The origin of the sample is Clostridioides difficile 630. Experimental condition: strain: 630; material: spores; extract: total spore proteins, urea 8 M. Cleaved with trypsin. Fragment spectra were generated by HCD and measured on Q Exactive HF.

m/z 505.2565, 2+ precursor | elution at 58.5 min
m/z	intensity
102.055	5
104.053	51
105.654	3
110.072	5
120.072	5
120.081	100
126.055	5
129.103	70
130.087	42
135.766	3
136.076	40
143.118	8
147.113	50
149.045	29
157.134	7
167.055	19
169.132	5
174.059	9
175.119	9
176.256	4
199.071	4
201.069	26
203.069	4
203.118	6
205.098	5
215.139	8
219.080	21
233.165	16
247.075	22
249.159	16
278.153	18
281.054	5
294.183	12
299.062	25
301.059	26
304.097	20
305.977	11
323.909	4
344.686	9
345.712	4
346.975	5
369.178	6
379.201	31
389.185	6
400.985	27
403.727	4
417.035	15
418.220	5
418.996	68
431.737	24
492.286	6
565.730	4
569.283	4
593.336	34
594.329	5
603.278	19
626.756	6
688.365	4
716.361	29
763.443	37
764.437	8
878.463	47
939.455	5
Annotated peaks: 129.103: y(1)-H2O; 104.053: Imm-M; 147.113: y(1); 878.463: y(8); 130.087: y(1)-NH3; 763.443: y(7); 593.336: y(5); 379.201: y(3); 247.075: b(2); 219.080: a(2); 304.097: b(3); 278.153: y(2); 492.286: y(4)
Possible sequences: {"MDGITLTMK": "99%"}
Chemical formula: C42H76N10O14S2
Calculated mass: 1008.4984 Da
Bonds covered: 8 of 8
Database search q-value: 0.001
Species: Clostridioides difficile
Neutral mass: 1008.498 Da